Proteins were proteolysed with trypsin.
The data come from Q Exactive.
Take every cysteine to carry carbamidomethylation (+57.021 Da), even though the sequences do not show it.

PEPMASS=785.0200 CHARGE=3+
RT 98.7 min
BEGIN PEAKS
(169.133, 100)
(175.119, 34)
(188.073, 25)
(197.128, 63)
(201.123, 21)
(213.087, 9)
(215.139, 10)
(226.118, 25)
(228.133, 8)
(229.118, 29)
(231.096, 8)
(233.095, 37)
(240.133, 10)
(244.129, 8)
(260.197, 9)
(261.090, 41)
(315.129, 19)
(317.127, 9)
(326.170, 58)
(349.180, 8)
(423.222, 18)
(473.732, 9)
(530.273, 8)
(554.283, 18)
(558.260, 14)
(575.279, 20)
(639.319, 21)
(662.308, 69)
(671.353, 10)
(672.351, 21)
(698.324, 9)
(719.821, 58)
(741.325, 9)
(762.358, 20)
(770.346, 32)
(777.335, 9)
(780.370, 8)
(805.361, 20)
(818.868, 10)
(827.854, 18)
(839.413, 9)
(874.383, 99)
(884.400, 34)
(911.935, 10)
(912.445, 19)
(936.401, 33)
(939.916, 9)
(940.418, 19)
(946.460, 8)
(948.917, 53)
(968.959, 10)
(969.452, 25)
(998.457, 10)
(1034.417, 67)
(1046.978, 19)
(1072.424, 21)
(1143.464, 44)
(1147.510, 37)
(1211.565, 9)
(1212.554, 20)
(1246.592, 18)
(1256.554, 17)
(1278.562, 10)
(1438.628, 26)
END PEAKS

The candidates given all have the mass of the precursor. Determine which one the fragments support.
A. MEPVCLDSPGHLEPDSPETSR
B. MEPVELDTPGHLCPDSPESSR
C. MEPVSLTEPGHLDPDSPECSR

B: MEPVELDTPGHLCPDSPESSR.

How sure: high
Ion assignments: 169.13 is PV-CO internal; 874.38 is y8+; 662.31 is y6+; 1034.42 is y9+; 197.13 is PV internal; 326.17 is EPV internal; 719.82 is y13++; 948.92 is y17++; 261.09 is b2+; 233.10 is a2+; 1147.51 is y10+; 175.12 is y1+; 884.40 is y16++; 770.35 is y14++; 229.12 is VE internal; 1438.63 is y13+; 201.12 is VE-CO internal; 575.28 is y5+; 940.42 is y17-NH3++; 1046.98 is y19++; 827.85 is y15++; 554.28 is PVELD internal; 558.26 is y5-NH3+; 998.46 is y18++; 213.09 is PD internal; 939.92 is y17-H2O++; 698.32 is y19+++; 777.34 is y7+; 349.18 is y3+